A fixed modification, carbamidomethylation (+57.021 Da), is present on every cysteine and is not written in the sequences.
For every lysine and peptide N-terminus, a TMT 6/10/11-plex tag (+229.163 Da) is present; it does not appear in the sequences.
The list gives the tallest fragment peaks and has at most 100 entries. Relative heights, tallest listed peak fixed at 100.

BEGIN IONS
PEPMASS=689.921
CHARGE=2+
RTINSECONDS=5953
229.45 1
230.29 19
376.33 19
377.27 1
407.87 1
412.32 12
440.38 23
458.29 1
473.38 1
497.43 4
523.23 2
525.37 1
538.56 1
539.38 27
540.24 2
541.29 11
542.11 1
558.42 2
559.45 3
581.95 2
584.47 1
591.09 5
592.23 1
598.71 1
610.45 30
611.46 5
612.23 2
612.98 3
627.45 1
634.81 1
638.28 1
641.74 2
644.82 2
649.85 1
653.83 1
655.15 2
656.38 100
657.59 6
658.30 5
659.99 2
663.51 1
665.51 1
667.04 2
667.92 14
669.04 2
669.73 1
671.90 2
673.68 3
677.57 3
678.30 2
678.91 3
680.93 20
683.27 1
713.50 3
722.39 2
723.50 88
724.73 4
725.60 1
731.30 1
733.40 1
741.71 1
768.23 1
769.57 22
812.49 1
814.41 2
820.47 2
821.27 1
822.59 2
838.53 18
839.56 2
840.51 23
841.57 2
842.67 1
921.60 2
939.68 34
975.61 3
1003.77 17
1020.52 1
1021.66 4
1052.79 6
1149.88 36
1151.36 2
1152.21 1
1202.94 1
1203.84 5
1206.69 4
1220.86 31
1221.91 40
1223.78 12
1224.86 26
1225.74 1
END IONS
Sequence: PITDLAYK
Match confidence: very high
Matched intensity: 61% | Backbone bonds with an ion: 7 of 7 | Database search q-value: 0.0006 | Taxon: Paratrimastix pyriformis | Observed mass: 1377.827 Da
Assigned peaks: {"y1 +K": 376.33, "y2 +Y": 539.38, "y3 +A": 610.45, "y4 +L": 723.50, "y5 +D": 838.53, "y6 +T": 939.68, "y7 +I": 1052.79, "b2 +PI": 440.38, "b3 +T": 541.29, "b4 +D": 656.38, "b5 +L": 769.57, "b6 +A": 840.51, "b7 +Y": 1003.77, "y5-H2O": 820.47, "a2": 412.32, "a7": 975.61, "prec-H2O^2": 680.93, "y1 isotope": 377.27, "y2 isotope": 540.24, "b3 isotope": 542.11, "y3 isotope": 611.46, "y5-H2O isotope": 821.27, "y5 isotope": 839.56, "b6 isotope": 841.57}

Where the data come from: The sample analysed here came from Paratrimastix pyriformis. The study maps the subcellular proteome of the free-living anaerobic flagellate Paratrimastix pyriformis, which has reduced mitochondria, using LOPIT. Differential centrifugation fractions were TMT-labelled, pooled into one multiplex and split into high-pH reversed-phase fractions, to assign proteins to organelles including those of one-carbon folate metabolism. Conditions of this sample: material: cells; tmt channels: differential centrifugation subcellular fractions (LOPIT). The digest was prepared with trypsin. Spectra from Orbitrap Fusion, fragmentation method CID. Fragment m/z values are accurate only to about 0.5.